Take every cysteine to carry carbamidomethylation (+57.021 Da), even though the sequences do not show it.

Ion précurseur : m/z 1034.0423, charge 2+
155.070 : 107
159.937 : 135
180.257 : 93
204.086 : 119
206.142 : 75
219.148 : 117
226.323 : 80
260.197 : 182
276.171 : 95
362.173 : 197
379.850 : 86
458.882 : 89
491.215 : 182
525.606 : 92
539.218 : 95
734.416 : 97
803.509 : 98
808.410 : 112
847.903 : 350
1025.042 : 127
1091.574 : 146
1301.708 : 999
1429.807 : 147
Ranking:
1. VFDEFKPLVEEPQNLIK with a sodium ion in place of a proton (+21.982 Da) (unlocalised): possible
Peak assignments: 219.15 (a2), 260.20 (y2), 276.17 (int(FK)), 362.17 (b3), 491.22 (b4), 539.22 (int(FDEF)), 847.90 (b14++), 1025.04 (parent-H2O++), 1091.57 (y9), 1301.71 (y11), 1429.81 (y12)

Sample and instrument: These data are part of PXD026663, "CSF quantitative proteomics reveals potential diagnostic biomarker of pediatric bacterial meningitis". The sample under study is from Homo sapiens. Experimental condition: material: cerebrospinal fluid. The protease used was trypsin. Spectra from Q Exactive. Charge deconvolution was applied to those fragments whose charge was readable.